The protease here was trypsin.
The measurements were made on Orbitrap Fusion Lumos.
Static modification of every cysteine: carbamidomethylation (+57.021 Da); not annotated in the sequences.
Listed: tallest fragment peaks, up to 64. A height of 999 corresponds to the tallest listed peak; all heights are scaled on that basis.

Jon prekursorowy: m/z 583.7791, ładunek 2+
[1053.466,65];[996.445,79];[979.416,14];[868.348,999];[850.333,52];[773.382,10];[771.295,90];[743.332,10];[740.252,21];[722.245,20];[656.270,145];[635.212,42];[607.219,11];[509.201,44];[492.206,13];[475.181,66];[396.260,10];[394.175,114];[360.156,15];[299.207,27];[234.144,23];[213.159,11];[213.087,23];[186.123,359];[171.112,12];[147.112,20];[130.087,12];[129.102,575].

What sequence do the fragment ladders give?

Given a precursor m/z of 583.7791 and a charge of 2+, the neutral mass equals 1165.544 Da.

y-ion ladder, read starting at the C-terminus, from H2O plus a proton (19.018):
y1 147.112: +128.094 = K
y2 234.144: +87.032 = S
y3 394.175: +160.031 = C(+57.02)
y4 509.201: +115.026 = D
y5 656.270: +147.069 = F
y6 771.295: +115.025 = D
y7 868.348: +97.053 = P
y8 996.445: +128.097 = K
y9 1053.466: +57.021 = G
Last y -> MH+ (whole peptide): 113.08 = L/I

Reading from the N-terminal end, the b series starts at a proton (1.007):
b2 171.112: +170.105 = a gap consistent with A + V, or G + L/I
b3 299.207: +128.095 = K
b4 396.260: +97.053 = P
b? 773.382: +377.122 = a stretch that the mass alone does not identify
Whole peptide (MH+, less water) minus the last b ion: 375.16 = a stretch that the mass alone does not identify

The matching sequence is LGKPDFDCSK, which has a calculated mass of 1165.544 Da. The ladders do not distinguish L from I.

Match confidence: 99%
Assignments: y1-H2O at 129.102 | y1-NH3 at 130.087 | y1 at 147.112 | b2 at 171.112 | int. GK at 186.123 | int. PD at 213.087 | y2 at 234.144 | b3 at 299.207 | int. PDF at 360.156 | y3 at 394.175 | b4 at 396.260 | int. PDFD at 475.181 | y4 at 509.201 | int. PDFDC at 635.212 | y5 at 656.270 | int. PDFDCS at 722.245 | y6 at 771.295 | b7 at 773.382 | y7-H2O at 850.333 | y7 at 868.348 | y8-NH3 at 979.416 | y8 at 996.445 | y9 at 1053.466